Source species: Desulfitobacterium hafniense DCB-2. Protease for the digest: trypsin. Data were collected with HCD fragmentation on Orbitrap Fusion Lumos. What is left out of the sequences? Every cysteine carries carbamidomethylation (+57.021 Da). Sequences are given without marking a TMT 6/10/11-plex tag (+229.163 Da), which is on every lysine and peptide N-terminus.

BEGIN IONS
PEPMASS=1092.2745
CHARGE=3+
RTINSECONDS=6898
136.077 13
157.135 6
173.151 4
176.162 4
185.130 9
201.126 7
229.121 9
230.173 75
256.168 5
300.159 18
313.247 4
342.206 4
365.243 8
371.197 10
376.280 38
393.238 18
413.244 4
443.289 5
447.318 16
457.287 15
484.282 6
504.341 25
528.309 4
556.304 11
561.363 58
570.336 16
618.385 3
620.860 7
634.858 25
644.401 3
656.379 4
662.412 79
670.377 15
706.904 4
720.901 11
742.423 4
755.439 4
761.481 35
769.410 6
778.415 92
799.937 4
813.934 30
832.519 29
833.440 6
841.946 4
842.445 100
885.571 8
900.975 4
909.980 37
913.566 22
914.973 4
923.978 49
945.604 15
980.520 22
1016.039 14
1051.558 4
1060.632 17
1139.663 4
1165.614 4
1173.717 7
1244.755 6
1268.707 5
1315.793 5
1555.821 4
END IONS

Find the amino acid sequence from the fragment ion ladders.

The precursor, m/z 1092.2745 with charge state 3+, has neutral mass 3273.802 Da.

Reading the y ions from the C-terminus, with water plus a proton (19.018) as the start:
y1 376.280: +357.262 = K(+229.16)
y2 447.318: +71.038 = A
y3 504.341: +57.023 = G
y4 561.363: +57.022 = G
y5 662.412: +101.049 = T
y6 761.481: +99.069 = V
y7 832.519: +71.038 = A
y8 945.604: +113.085 = L/I
y9 1060.632: +115.028 = D
y10 1173.717: +113.085 = L/I
y11 1244.755: +71.038 = A
y12 1315.793: +71.038 = A
The last y ion falls 1959.02 short of MH+, which corresponds to a stretch of undetermined residues

In the b series, reading runs from the N-terminus and begins at a proton (1.007):
b1 393.238: +392.231 = Y with the terminal +229.16
b2 556.304: +163.066 = Y
b3 913.566: +357.262 = K(+229.16)
b5 1139.663: +226.097 = maybe E + P; order not shown
b6 1268.707: +129.044 = E
b? 1555.821: +287.114 = maybe T + W; order not shown

Given the precursor mass, the b ion at 1555.821 and the y ion at 1315.793 break bonds that are 404.20 apart: a stretch of undetermined residues

These steps get as far as YYK[226.097]E[287.114][404.20]AALDLAVTGGAK, leaving the gaps open. L stands for leucine or isoleucine, which have the same mass.

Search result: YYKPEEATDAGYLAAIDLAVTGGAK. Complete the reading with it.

PE accounts for the 226.097 gap (calc. 226.095).
ATD accounts for the 287.114 gap (calc. 287.112).
AGYL accounts for the 404.20 gap (calc. 404.206).
Total: 3273.774 Da calculated, 3273.802 Da from the precursor.

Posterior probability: 99%
Matched peaks: imm. Y = 136.08 | internal-LA-CO = 157.14 | internal-LA = 185.13 | internal-VT = 201.13 | internal-ID = 229.12 | intact tag = 230.17 | internal-LAA = 256.17 | internal-AID = 300.16 | internal-IDL = 342.21 | a1+ = 365.24 | internal-AAID = 371.20 | y1+ = 376.28 | b1+ = 393.24 | internal-AIDL = 413.24 | y2+ = 447.32 | b3++ = 457.29 | y3+ = 504.34 | a2+ = 528.31 | b2+ = 556.30 | y4+ = 561.36 | b5++ = 570.34 | internal-YKP = 618.39 | b6++ = 634.86 | y5-H2O+ = 644.40 | y5+ = 662.41 | b7++ = 670.38 | b8++ = 720.90 | y6+ = 761.48 | b9-H2O++ = 769.41 | b9++ = 778.42 | b10++ = 813.93 | y7+ = 832.52 | b11-H2O++ = 833.44 | b11++ = 842.45 | a3+ = 885.57 | b3+ = 913.57 | b12-H2O++ = 914.97 | b12++ = 923.98 | y8+ = 945.60 | b13++ = 980.52 | b14++ = 1016.04 | b15++ = 1051.56 | y9+ = 1060.63 | b5+ = 1139.66 | b17++ = 1165.61 | y10+ = 1173.72 | y11+ = 1244.76 | b6+ = 1268.71 | y12+ = 1315.79 | b9+ = 1555.82